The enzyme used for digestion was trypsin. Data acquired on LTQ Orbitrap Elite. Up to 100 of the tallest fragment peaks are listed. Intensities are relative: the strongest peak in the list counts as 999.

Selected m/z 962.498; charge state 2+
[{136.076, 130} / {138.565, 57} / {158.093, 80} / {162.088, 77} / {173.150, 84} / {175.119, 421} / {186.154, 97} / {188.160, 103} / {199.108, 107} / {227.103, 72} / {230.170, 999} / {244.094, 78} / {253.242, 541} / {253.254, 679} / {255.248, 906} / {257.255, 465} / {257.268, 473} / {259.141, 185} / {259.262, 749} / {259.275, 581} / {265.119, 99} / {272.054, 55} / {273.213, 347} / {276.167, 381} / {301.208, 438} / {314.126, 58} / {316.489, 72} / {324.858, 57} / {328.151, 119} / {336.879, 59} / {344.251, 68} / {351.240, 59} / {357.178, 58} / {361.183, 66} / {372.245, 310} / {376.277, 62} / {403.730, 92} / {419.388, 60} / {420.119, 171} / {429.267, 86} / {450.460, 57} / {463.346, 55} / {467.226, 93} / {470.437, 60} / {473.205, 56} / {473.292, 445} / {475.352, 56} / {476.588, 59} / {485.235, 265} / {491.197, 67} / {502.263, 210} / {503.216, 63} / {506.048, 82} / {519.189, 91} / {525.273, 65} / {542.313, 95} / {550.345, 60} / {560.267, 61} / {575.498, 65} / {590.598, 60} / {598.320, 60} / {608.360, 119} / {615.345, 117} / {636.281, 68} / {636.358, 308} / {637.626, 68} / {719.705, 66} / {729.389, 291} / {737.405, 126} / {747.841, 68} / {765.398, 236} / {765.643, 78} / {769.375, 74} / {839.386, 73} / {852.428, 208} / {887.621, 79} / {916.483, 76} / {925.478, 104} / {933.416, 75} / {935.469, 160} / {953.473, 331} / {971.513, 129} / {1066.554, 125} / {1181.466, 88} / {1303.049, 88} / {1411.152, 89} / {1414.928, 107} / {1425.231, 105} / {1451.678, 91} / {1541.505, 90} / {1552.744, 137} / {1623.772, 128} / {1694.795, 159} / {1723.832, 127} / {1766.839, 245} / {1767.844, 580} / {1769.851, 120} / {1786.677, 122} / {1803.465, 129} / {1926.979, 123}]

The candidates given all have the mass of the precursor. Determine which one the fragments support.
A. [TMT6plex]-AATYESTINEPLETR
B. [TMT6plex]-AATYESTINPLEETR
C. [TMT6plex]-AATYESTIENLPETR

C

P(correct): 0.99
Ions assigned: 136.08 Imm-Y, 158.09 y1-NH3, 175.12 y1, 230.17 cleaved tag, 259.14 y2-NH3, 273.21 a1, 276.17 y2, 301.21 b1, 328.15 int(PET), 344.25 a2, 357.18 int(IEN), 372.25 b2, 473.29 b3, 485.24 y4-NH3, 502.26 y4, 598.32 y5-NH3, 608.36 a4, 615.35 y5, 636.36 b4, 729.39 y6, 737.41 a5, 765.40 b5, 852.43 b6, 925.48 a7, 935.47 b7-H2O, 953.47 b7, 971.51 y8, 1066.55 b8, 1451.68 y12, 1552.74 y13, 1623.77 y14